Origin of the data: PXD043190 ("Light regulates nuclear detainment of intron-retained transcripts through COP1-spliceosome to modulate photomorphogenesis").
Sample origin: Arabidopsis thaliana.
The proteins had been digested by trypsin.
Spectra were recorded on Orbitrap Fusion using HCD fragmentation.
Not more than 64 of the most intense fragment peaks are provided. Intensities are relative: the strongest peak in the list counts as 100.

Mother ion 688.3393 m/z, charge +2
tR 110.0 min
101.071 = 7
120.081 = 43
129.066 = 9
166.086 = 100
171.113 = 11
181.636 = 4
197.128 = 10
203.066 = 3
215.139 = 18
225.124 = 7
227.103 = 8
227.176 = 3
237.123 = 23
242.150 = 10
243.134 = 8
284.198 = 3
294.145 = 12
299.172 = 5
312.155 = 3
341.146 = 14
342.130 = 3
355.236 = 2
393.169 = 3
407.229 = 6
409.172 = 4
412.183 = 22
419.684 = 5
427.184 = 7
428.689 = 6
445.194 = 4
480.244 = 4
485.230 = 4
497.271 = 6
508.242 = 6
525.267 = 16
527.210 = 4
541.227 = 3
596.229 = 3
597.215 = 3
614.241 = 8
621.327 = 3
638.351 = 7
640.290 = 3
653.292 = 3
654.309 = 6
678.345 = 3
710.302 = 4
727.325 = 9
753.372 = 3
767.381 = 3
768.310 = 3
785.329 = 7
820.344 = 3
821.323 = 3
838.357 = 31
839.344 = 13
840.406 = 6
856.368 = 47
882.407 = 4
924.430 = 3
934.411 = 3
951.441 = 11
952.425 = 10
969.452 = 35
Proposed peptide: ELSDPENALIGAF, 0.99
Modified residues: none
Monoisotopic mass: 1374.6667 Da
Precursor mass error: -1.9 ppm
Matched intensity: 79%
Bond coverage: 8 of 12
Observed mass: 1374.664 Da
Residues the ladder does not order: E1-L2, S3-D4, P5-N7
Peaks accounted for:
101.071 = 7 = internal GA-CO
120.081 = 43 = imm. F
129.066 = 9 = internal GA
166.086 = 100 = y1
171.113 = 11 = internal IG
181.636 = 4 = n/a
197.128 = 10 = n/a
203.066 = 3 = internal SD
215.139 = 18 = a2
225.124 = 7 = b2-H2O
227.103 = 8 = internal PE
227.176 = 3 = internal LI
237.123 = 23 = y2
242.150 = 10 = internal IGA
243.134 = 8 = b2
284.198 = 3 = internal LIG
294.145 = 12 = y3
299.172 = 5 = internal NAL
312.155 = 3 = b3-H2O
341.146 = 14 = internal PEN
342.130 = 3 = internal DPE
355.236 = 2 = internal ALIG
393.169 = 3 = n/a
407.229 = 6 = y4
409.172 = 4 = n/a
412.183 = 22 = internal PENA
419.684 = 5 = n/a
427.184 = 7 = b4-H2O
428.689 = 6 = n/a
445.194 = 4 = b4
480.244 = 4 = n/a
485.230 = 4 = n/a
497.271 = 6 = n/a
508.242 = 6 = n/a
525.267 = 16 = internal PENAL
527.210 = 4 = n/a
541.227 = 3 = n/a
596.229 = 3 = n/a
597.215 = 3 = n/a
614.241 = 8 = n/a
621.327 = 3 = n/a
638.351 = 7 = internal PENALI
640.290 = 3 = n/a
653.292 = 3 = n/a
654.309 = 6 = n/a
678.345 = 3 = n/a
710.302 = 4 = n/a
727.325 = 9 = n/a
753.372 = 3 = n/a
767.381 = 3 = n/a
768.310 = 3 = b7-NH3
785.329 = 7 = b7
820.344 = 3 = n/a
821.323 = 3 = n/a
838.357 = 31 = b8-H2O
839.344 = 13 = b8-NH3
840.406 = 6 = n/a
856.368 = 47 = b8
882.407 = 4 = n/a
924.430 = 3 = n/a
934.411 = 3 = n/a
951.441 = 11 = b9-H2O
952.425 = 10 = b9-NH3
969.452 = 35 = b9